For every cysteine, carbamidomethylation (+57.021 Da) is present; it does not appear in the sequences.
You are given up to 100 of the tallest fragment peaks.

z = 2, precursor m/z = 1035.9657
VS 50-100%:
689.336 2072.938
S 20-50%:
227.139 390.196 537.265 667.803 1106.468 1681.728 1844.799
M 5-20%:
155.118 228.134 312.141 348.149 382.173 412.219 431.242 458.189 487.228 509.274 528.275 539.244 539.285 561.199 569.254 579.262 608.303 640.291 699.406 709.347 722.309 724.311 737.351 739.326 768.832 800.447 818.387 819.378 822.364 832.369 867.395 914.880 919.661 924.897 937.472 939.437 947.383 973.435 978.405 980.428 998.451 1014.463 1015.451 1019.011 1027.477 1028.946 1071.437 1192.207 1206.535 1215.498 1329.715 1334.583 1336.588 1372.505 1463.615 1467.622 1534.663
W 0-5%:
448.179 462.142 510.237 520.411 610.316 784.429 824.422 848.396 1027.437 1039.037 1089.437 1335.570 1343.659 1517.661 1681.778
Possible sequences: {"[Delta:H(2)C(2)]-TVYFAEEVQCEGNSFHK": 0.85}
Intensity explained: 42% | Backbone bonds with an ion: 10 of 16 | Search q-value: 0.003 | Protein: Cysteine and glycine-rich protein 1 (Csrp1, P97315) | Residues: 16-32 | Organism: Mus musculus | Order not fixed by the main ion series: T1-V2, E7-V8, G12-S14, F15-K17
Interpreted peaks:
  689.336 y(6)
  1106.468 y(9)
  1681.728 y(14)
  390.196 b(3)
  227.139 b(2)
  537.265 b(4)
  1844.799 y(15)
  667.803 y(11)++
  509.274 a(4)
  1334.583 y(11)
  978.405 y(8)
  737.351 b(6)
  608.303 b(5)
  1534.663 y(13)
  832.369 y(14)-H2O++
  431.242 y(3)
  1463.615 y(12)
  818.387 y(7)
  382.173 int YFA
  1027.437 prec-NH3++
  1517.661 y(13)-NH3
  1089.437 y(9)-NH3
  848.396 b(7)-H2O

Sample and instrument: Biological source: Mus musculus. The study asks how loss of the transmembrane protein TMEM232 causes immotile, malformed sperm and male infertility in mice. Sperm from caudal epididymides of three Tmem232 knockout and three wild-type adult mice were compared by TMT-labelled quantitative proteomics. Recorded for this sample: material: sperm from caudal epididymis; time: 8 weeks old; multiplexed genotypes: Tmem232 knockout and wild type. Cleaved with trypsin. Acquired on timsTOF Pro. These are deconvoluted peaks, so an ion of higher charge, the precursor included, can appear at its 1+ m/z.